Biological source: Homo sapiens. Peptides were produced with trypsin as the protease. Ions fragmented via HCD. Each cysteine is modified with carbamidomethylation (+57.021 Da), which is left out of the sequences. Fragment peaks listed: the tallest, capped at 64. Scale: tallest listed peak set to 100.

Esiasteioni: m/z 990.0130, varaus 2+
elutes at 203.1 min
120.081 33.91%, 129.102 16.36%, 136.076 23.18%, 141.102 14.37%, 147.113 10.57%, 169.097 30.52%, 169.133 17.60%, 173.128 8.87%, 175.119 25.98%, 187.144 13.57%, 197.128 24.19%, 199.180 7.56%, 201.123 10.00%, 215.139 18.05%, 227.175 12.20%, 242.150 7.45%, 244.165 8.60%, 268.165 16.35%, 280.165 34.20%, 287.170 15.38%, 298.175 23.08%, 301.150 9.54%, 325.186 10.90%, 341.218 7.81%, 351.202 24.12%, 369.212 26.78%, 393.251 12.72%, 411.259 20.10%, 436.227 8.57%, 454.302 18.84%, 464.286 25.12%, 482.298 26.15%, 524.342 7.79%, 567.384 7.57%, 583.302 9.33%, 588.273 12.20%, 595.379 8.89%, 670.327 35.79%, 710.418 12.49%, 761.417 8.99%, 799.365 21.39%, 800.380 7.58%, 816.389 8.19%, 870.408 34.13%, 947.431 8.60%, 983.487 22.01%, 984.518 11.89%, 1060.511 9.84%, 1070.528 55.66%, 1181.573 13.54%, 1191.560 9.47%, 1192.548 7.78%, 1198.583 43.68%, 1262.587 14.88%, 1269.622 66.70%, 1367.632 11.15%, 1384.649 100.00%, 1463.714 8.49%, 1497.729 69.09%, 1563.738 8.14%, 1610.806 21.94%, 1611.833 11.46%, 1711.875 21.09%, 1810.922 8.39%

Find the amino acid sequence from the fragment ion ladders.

The precursor at m/z 990.0130 with charge 2+ has a neutral mass of 1978.011 Da.

y series from the C-terminal end, starting value H2O + H+ (19.018):
y1 175.119: +156.101 = R
y3 436.227: +261.108 = a gap that may be F + N (this step gives no order)
y4 583.302: +147.075 = F
y5 670.327: +87.025 = S
y6 799.365: +129.038 = maybe E
y7 870.408: +71.043 = A
y8 983.487: +113.079 = L/I
y9 1070.528: +87.041 = S
y10 1198.583: +128.055 = Q
y11 1269.622: +71.039 = A
y12 1384.649: +115.027 = D
y13 1497.729: +113.080 = L/I
y14 1610.806: +113.077 = L/I
y16 1810.922: +200.116 = a gap that may be L/I + S, or T + V (this step gives no order)
Mass difference, last y ion to MH+: 168.10 = a gap that may be A + P (this step gives no order)

b ladder, starting at 1.007 for a proton, read from the N-terminus:
b2 169.097: +168.090 = a gap that may be A + P (this step gives no order)
b3 268.165: +99.068 = V
b4 369.212: +101.047 = T
b5 482.298: +113.086 = L/I
b6 595.379: +113.081 = L/I
b7 710.418: +115.039 = D

Result: [168.090]VTLLDAQSLA[129.038]SF[261.108]R, incomplete where a mass is shown. L stands for leucine or isoleucine, which have the same mass.

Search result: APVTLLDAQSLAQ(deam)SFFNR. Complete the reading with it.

168.090 = AP (calculated 168.090)
129.038 = Q(deam) (calculated 129.043)
261.108 = FN (calculated 261.111)
Its calculated mass is 1978.016 Da, and the precursor gives 1978.011.

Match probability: 0.99
Matched peaks:
* 120.081 = immonium F
* 141.102 = a2
* 169.097 = b2
* 169.133 = int(PV-CO)
* 173.128 = int(VT-CO)
* 175.119 = y1
* 187.144 = int(TL-CO)
* 197.128 = int(PV)
* 199.180 = int(LL-CO)
* 201.123 = int(VT)
* 215.139 = int(TL)
* 227.175 = int(LL)
* 268.165 = b3
* 280.165 = int(PVT-H2O)
* 298.175 = int(PVT)
* 341.218 = a4
* 351.202 = b4-H2O
* 369.212 = b4
* 411.259 = int(PVTL)
* 436.227 = y3
* 454.302 = a5
* 464.286 = b5-H2O
* 482.298 = b5
* 524.342 = int(PVTLL)
* 567.384 = a6
* 583.302 = y4
* 595.379 = b6
* 670.327 = y5
* 710.418 = b7
* 799.365 = y6
* 870.408 = y7
* 983.487 = y8
* 1070.528 = y9
* 1181.573 = y10-NH3
* 1198.583 = y10
* 1269.622 = y11
* 1367.632 = y12-NH3
* 1384.649 = y12
* 1497.729 = y13
* 1610.806 = y14
* 1711.875 = y15
* 1810.922 = y16